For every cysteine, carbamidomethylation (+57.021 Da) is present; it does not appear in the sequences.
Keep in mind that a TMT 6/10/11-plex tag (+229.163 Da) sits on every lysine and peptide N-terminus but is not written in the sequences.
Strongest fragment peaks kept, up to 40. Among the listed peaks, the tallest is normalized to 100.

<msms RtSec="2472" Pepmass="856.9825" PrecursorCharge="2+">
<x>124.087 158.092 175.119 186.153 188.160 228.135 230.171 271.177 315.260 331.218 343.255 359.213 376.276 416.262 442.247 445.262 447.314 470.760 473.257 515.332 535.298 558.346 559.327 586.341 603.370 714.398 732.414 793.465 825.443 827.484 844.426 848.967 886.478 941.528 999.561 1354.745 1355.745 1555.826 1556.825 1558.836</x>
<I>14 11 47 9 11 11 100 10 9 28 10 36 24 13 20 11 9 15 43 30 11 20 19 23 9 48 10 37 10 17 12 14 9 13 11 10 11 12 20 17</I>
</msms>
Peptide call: ENLQLNQEVGAIR
Reliability: very high, 99%
PTMs: only the fixed ones
Elemental formula: C70[13C]4H126N21[15N]O24
Theoretical neutral mass: 1711.9420 Da
Error: +4.9 ppm
Backbone bonds with an ion: 9 of 12
Species: Mus musculus
Neutral mass: 1711.950 Da
Residues the ladder does not order: Q7-E8, G10-I12
Matched peaks: {"y(1)": 175.119, "y(4)": 416.262, "y(5)": 515.332, "y(8)": 886.478, "y(9)": 999.561, "y(12)": 1354.745, "b(1)": 359.213, "b(2)": 473.257, "b(3)": 586.341, "b(4)": 714.398, "b(5)": 827.484, "b(6)": 941.528, "y(1)-NH3": 158.092, "y(2)-NH3": 271.177, "a(1)": 331.218, "a(2)": 445.262, "a(3)": 558.346, "int NL": 228.135, "whole tag": 230.171, "y(12) 13C": 1355.745}

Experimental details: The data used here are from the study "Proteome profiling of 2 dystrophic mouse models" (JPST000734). organism=Mus musculus. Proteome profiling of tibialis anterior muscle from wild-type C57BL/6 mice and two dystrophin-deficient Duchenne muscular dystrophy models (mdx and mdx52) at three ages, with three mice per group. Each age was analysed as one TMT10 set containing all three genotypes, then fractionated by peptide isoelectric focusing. Recorded for this sample: strain: C57BL/6 background; material: tibialis anterior muscle; health: mixed: healthy and Duchenne muscular dystrophy models; time: 80 weeks of age; multiplexed genotypes: wild type, mdx, mdx52 (3 mice each); fraction: IEF fraction 46. The digestion used trypsin. Spectra were recorded on Q Exactive using HCD fragmentation.